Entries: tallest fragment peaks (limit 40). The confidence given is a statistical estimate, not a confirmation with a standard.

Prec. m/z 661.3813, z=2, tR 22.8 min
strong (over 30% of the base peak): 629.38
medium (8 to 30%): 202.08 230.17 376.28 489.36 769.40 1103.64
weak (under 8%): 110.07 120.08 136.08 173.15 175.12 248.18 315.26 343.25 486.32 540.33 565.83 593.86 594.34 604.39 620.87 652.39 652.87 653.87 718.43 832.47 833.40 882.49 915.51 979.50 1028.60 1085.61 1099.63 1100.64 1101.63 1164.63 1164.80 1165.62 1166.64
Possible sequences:
1) (+229.16)-LM(+15.99)NNDLK(+229.16) 0.70
2) (+229.16)-IM(+15.99)NNDIK(+229.16) 0.30
The I/L forms fit the peaks equally well.
Measured neutral mass: 1320.748 Da
Fragment ions (best match): 629.38 is precursor-CH4SO 2+, 230.17 is whole tag, 489.36 is y2, 769.40 is b5-CH4SO, 376.28 is y1, 915.51 is y6-CH4SO, 315.26 is a1, 343.25 is b1, 718.43 is y4, 832.47 is y5, 833.40 is b5, 652.87 is precursor-NH3 2+, 882.49 is b6-CH4SO, 604.39 is y3, 540.33 is b3-CH4SO, 979.50 is y6

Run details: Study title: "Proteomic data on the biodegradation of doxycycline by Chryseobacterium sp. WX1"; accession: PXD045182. The sample under study is from Chryseobacterium sp. P567. Cleaved with trypsin. Peptides were fragmented with HCD and the spectra were recorded on Orbitrap Exploris 480.